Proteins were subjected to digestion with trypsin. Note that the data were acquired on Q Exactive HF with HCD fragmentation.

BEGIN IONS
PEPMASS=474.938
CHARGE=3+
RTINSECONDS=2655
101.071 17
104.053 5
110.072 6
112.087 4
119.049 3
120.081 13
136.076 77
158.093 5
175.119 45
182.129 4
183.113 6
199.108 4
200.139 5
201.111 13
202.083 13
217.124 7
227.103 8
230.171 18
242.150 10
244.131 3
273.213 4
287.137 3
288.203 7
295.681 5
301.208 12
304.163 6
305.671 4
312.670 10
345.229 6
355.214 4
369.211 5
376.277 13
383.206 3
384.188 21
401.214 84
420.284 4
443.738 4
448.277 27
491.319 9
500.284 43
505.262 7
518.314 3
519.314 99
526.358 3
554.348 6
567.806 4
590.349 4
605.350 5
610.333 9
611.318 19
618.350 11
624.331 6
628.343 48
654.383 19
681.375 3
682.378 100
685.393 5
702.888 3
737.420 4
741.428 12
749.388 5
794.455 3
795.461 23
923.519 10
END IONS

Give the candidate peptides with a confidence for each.
(+229.16)-AFAYLQVPER, 0.99

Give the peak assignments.
- 175.119: y1
- 304.163: y2
- 401.214: y3
- 201.111: y3 2+
- 500.284: y4
- 628.343: y5
- 741.428: y6
- 301.208: b1
- 448.277: b2
- 519.314: b3
- 682.378: b4
- 795.461: b5
- 923.519: b6
- 158.093: y1-NH3
- 287.137: y2-NH3
- 383.206: y3-H2O
- 384.188: y3-NH3
- 610.333: y5-H2O
- 611.318: y5-NH3
- 305.671: y5-H2O 2+
- 273.213: a1
- 420.284: a2
- 491.319: a3
- 654.383: a4
- 199.108: int(PE-CO)
- 227.103: int(PE)
- 242.150: int(LQ)
- 101.071: immonium Q
- 112.087: immonium R-NH3
- 120.081: immonium F
- 136.076: immonium Y
- 230.171: intact tag

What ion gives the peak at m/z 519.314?
m/z 519.314, ion b3, the first 3 residues (AFA), charge 1+.